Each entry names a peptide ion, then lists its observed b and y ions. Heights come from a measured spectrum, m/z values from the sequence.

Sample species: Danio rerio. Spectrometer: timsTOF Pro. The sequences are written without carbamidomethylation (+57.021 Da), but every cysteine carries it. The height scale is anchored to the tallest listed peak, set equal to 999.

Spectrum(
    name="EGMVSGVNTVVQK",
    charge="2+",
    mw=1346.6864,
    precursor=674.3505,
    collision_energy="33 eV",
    peak_list=[(1201.588,321,"b12"),(1161.630,78,"y11"),(1073.530,71,"b11"),(1030.589,421,"y10"),(974.461,136,"b10"),(931.521,999,"y9"),(875.393,86,"b9"),(844.489,785,"y8"),(787.467,314,"y7"),(688.399,856,"y6"),(660.302,178,"b7"),(574.356,357,"y5"),(561.234,285,"b6"),(504.212,150,"b5"),(473.308,307,"y4"),(417.180,300,"b4"),(374.240,464,"y3"),(318.112,614,"b3"),(275.171,285,"y2"),(187.071,549,"b2")]
)

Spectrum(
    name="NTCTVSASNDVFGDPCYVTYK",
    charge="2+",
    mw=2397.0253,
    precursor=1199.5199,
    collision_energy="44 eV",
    peak_list=[(1296.552,266,"b12"),(1249.556,450,"y10"),(1149.484,166,"b11"),(1102.487,333,"y9"),(1045.466,150,"y8"),(930.439,150,"y7"),(833.386,200,"y6"),(821.346,749,"b8"),(734.314,450,"b7"),(673.356,500,"y5"),(663.277,849,"b6"),(576.245,999,"b5"),(510.292,383,"y4"),(411.224,383,"y3"),(376.129,616,"b3"),(310.176,866,"y2")]
)

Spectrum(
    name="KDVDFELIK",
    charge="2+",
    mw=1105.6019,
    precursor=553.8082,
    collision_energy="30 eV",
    peak_list=[(978.514,208,"y8"),(960.504,250,"b8"),(863.487,874,"y7"),(847.420,874,"b7"),(764.419,999,"y6"),(734.336,708,"b6"),(649.392,458,"y5"),(605.293,187,"b5"),(502.324,853,"y4"),(458.225,895,"b4"),(373.281,187,"y3")]
)